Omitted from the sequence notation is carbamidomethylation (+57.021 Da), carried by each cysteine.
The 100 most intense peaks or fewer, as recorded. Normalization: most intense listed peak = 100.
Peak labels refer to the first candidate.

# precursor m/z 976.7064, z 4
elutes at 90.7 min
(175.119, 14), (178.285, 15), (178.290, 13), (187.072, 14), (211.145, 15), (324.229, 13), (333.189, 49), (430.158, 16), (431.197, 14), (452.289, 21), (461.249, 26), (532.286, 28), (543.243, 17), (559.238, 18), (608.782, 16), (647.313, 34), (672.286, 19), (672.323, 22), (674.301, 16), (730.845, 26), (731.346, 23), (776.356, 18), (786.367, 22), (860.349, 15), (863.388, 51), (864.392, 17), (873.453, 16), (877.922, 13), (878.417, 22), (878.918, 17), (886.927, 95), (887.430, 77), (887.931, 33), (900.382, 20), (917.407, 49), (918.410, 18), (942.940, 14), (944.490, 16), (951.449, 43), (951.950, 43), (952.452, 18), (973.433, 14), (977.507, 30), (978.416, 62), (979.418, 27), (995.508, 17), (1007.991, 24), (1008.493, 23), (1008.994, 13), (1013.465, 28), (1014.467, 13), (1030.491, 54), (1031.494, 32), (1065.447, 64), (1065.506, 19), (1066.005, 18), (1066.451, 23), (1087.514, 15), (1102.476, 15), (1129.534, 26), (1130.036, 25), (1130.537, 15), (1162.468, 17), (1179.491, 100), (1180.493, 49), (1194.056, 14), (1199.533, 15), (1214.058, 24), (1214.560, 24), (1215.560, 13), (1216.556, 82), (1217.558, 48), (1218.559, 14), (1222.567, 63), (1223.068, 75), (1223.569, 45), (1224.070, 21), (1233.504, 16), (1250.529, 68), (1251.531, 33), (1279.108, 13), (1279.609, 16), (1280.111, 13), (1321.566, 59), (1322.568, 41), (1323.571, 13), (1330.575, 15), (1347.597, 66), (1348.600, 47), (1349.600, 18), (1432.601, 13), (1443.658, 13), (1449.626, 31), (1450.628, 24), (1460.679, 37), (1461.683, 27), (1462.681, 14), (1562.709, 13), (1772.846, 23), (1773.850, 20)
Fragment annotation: y1 at 175.119 | internal-GE at 187.072 | internal-PL at 211.145 | internal-PLL at 324.229 | y3 at 333.189 | internal-GEQD at 430.158 | internal-MLGE at 431.197 | internal-PLLQ at 452.289 | y4 at 461.249 | y5 at 532.286 | b5 at 559.238 | y6 at 647.313 | b6 at 672.323 | y7 at 776.356 | b7 at 786.367 | y8 at 863.388 | y8 iso1 at 864.392 | y17-18(2+) at 877.922 | y17-17(2+) at 878.417 | y17-17(2+) iso1 at 878.918 | y17(2+) at 886.927 | y17(2+) iso1 at 887.430 | y17(2+) iso2 at 887.931 | b8-17 at 900.382 | b8 at 917.407 | b8 iso1 at 918.410 | y18-17(2+) at 942.940 | y18(2+) at 951.449 | y18(2+) iso1 at 951.950 | y18(2+) iso2 at 952.452 | y9 at 978.416 | y9 iso1 at 979.418 | y19(2+) at 1007.991 | y19(2+) iso1 at 1008.493 | y19(2+) iso2 at 1008.994 | b9-17 at 1013.465 | b9-17 iso1 at 1014.467 | b9 at 1030.491 | b9 iso1 at 1031.494 | y10 at 1065.447 | y20(2+) at 1065.506 | y20(2+) iso1 at 1066.005 | y10 iso1 at 1066.451 | b10 at 1087.514 | y21(2+) at 1129.534 | y21(2+) iso1 at 1130.036 | y21(2+) iso2 at 1130.537 | y11-17 at 1162.468 | y11 at 1179.491 | y11 iso1 at 1180.493 | y22(2+) at 1194.056 | b11-17 at 1199.533 | y23-17(2+) at 1214.058 | y23-17(2+) iso1 at 1214.560 | b11 at 1216.556 | b11 iso1 at 1217.558 | b11 iso2 at 1218.559 | y23(2+) at 1222.567 | y23(2+) iso1 at 1223.068 | y23(2+) iso2 at 1223.569 | y23(2+) iso3 at 1224.070 | y12-17 at 1233.504 | y12 at 1250.529 | y12 iso1 at 1251.531 | y24(2+) at 1279.108 | y24(2+) iso1 at 1279.609 | y24(2+) iso2 at 1280.111 | y13 at 1321.566 | y13 iso1 at 1322.568 | y13 iso2 at 1323.571 | b12-17 at 1330.575 | b12 at 1347.597 | b12 iso1 at 1348.600 | b12 iso2 at 1349.600 | y14-17 at 1432.601 | b13-17 at 1443.658 | y14 at 1449.626 | y14 iso1 at 1450.628 | b13 at 1460.679 | b13 iso1 at 1461.683 | b13 iso2 at 1462.681 | y15 at 1562.709 | y17 at 1772.846 | y17 iso1 at 1773.850
Interpretation: LSNDELNMLGEMIGEQDIEPLLQAANSDSEDAQSAR (very strong)
Chemical formula: C159H259N45O65S2
Theoretical neutral mass: 3902.7786 Da
Share of listed intensity explained: 90%
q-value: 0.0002
From protein: RNA polymerase-associated protein RapA (rapA, P60241)
Protein positions: 365-400
Protein's organism: Escherichia coli
Precursor neutral mass: 3902.796 Da
Order taken from the database: L1-E5, P20-L21, S34-A35

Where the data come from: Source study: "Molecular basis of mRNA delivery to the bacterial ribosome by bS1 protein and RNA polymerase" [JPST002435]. Species of origin: Escherichia coli. Experimental condition: fraction: peptide SEC fraction 6. Enzyme used for proteolysis: trypsin. MS/MS on Orbitrap Fusion Lumos, fragmentation by HCD.